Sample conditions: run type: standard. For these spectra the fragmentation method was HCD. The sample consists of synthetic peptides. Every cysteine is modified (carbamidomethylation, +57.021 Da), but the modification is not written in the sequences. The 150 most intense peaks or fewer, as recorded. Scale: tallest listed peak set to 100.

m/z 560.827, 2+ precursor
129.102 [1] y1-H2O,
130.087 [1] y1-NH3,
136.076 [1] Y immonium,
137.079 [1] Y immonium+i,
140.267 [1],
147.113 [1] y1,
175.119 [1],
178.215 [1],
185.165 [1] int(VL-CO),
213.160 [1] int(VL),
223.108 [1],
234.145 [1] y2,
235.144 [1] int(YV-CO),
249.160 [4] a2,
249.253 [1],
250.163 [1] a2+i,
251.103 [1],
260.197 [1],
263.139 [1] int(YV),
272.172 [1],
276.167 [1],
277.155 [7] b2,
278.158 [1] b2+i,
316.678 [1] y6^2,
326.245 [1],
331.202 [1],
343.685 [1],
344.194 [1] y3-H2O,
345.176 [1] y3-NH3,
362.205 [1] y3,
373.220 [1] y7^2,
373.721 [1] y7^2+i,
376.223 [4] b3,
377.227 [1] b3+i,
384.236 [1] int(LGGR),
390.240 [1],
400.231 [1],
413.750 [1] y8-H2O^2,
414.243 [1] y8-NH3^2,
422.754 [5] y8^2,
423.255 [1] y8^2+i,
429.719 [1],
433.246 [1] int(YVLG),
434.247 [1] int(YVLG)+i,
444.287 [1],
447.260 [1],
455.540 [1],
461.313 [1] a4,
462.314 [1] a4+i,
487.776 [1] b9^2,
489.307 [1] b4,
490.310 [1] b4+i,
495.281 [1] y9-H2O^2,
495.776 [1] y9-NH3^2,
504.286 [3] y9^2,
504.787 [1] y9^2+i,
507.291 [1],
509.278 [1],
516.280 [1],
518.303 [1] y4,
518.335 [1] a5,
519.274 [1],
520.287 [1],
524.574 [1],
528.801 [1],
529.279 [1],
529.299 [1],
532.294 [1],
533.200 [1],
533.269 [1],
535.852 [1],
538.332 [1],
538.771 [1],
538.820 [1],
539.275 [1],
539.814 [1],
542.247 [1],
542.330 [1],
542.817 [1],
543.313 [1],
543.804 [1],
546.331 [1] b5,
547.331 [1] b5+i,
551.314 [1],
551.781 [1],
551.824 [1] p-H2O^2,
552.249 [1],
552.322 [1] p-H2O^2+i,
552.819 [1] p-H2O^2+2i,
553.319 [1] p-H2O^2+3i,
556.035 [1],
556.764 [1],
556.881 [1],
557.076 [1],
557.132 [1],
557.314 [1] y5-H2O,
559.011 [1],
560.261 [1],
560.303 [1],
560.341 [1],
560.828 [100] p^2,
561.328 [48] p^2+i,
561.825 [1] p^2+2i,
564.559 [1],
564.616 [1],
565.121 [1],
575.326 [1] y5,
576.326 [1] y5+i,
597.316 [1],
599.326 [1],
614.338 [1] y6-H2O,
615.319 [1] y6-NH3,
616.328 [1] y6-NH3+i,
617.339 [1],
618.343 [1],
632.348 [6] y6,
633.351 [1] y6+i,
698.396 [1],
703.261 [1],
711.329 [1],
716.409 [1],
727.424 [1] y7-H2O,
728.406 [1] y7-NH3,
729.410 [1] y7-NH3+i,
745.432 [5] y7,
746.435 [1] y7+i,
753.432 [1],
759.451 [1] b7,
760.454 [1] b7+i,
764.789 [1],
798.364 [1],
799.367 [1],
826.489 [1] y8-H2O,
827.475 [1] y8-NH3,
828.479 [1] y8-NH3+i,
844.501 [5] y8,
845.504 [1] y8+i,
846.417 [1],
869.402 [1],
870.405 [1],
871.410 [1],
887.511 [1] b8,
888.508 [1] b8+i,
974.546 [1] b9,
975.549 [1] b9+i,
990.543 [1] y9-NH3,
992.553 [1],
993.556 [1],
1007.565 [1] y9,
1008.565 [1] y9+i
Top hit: IYVLGGRQSK
How sure: high, 99%
Mods: none
Formula: C50H85N15O14
Calculated monoisotopic mass: 1119.6400 Da
Matched intensity: 98%
Backbone bonds with an ion: 9 of 9
Neutral mass: 1119.639 Da